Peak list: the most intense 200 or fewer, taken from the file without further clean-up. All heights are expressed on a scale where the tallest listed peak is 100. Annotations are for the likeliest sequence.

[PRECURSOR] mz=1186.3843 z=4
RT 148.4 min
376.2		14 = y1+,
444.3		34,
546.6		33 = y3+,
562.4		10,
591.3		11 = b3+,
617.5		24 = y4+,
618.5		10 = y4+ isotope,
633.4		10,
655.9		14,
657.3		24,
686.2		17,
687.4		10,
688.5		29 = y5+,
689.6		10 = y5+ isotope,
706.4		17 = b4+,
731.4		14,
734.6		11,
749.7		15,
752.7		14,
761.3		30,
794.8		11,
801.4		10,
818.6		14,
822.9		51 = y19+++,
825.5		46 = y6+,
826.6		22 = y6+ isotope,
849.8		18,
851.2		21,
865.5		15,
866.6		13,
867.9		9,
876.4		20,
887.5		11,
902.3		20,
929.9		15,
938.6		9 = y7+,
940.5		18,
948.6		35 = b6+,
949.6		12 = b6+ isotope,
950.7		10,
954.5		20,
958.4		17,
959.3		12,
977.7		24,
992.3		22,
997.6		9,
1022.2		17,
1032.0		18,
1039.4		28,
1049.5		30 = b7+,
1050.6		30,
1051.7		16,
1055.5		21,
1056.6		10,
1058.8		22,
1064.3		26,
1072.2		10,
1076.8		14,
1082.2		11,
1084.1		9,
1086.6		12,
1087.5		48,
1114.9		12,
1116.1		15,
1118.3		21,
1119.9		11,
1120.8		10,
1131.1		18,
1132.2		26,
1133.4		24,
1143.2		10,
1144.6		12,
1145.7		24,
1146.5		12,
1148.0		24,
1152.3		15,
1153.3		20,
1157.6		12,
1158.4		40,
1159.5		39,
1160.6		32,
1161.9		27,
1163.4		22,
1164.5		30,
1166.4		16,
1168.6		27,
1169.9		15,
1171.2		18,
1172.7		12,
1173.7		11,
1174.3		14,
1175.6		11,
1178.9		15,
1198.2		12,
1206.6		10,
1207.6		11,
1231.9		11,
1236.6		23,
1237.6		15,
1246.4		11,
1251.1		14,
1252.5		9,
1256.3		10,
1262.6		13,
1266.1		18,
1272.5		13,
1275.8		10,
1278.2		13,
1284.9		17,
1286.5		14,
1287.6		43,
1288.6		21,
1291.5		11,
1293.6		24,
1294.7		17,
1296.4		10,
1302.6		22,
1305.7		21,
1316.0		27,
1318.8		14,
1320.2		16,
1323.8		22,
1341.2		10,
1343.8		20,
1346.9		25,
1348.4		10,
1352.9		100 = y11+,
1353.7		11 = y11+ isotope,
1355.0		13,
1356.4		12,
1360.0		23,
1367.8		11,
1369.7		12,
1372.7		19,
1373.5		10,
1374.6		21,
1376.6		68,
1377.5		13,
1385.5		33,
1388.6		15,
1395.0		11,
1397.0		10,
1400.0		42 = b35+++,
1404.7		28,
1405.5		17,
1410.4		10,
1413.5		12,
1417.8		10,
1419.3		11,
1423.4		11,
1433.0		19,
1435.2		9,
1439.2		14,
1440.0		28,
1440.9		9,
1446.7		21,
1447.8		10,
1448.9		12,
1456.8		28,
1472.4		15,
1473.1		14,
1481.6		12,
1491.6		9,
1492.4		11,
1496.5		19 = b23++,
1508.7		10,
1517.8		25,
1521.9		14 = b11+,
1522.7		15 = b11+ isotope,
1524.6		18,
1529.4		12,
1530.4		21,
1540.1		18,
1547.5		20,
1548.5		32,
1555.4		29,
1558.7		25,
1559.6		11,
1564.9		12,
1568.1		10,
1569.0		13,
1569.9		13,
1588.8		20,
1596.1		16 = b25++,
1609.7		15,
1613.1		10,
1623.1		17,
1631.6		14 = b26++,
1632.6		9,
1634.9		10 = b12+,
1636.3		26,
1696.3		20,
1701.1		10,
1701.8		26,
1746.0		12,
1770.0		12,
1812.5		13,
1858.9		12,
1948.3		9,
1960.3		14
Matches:
1. [TMT6plex]-VFDDIETNMNLIGATAVEDK[TMT6plex]LQDQAAETIEALHAAGLK[TMT6plex] (0.90)
Mass error: -0.3 ppm
Matched intensity: 16%
Backbone bonds with an ion: 17 of 37
Residues whose order the peaks leave open: V1-D3, I5-E6, N8-L11, G13-D19, K20-D23, Q24-A25, T28-A31, G36-L37

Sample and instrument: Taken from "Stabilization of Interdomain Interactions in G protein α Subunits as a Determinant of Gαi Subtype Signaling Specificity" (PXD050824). Sample: Homo sapiens. Digestion was done with trypsin. Instrument: Orbitrap Fusion; fragmentation: CID. Fragment tolerance: 0.5 m/z.